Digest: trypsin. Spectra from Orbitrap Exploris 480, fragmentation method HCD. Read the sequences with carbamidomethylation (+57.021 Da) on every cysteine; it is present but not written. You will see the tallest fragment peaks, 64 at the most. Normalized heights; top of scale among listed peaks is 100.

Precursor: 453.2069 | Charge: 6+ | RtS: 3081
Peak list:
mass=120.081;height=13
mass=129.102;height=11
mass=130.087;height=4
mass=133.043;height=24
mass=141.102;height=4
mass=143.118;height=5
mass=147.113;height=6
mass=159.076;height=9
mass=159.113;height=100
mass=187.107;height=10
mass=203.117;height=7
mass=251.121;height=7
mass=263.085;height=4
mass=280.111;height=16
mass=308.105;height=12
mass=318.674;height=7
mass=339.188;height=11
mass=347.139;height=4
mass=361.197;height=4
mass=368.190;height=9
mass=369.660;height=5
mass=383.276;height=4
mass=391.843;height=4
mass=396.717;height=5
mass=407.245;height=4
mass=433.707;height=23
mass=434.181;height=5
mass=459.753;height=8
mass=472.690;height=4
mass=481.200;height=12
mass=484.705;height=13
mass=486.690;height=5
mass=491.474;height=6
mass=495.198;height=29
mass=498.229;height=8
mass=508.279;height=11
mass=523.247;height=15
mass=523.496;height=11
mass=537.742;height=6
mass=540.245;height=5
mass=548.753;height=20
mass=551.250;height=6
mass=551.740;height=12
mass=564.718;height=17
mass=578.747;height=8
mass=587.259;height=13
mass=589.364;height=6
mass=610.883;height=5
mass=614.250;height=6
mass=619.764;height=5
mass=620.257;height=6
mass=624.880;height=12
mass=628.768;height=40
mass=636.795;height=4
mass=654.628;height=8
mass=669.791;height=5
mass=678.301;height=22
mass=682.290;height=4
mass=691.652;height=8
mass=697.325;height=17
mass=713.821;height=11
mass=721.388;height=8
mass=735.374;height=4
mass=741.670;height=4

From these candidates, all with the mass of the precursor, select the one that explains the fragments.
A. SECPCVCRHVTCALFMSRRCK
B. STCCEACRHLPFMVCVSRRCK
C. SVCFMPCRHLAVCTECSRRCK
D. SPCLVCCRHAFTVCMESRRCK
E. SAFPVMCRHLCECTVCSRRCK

C - SVCFMPCRHLAVCTECSRRCK.

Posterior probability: 0.99
Ion assignments: 147.113 [y1] | 433.707 [y6(2+)] | 498.229 [y7(2+)] | 548.753 [y8(2+)] | 628.768 [y9(2+)] | 678.301 [y10(2+)] | 713.821 [y11(2+)] | 697.325 [y16(3+)] | 187.107 [b2] | 347.139 [b3] | 540.245 [b13(3+)] | 129.102 [y1-H2O] | 130.087 [y1-NH3] | 619.764 [y9-H2O(2+)] | 620.257 [y9-NH3(2+)] | 669.791 [y10-NH3(2+)] | 159.113 [a2] | 280.111 [internal CF-CO] | 308.105 [internal CF] | 551.250 [internal PCRH] | 735.374 [internal PCRHLA] | 120.081 [imm F] | 133.043 [imm C(cam)]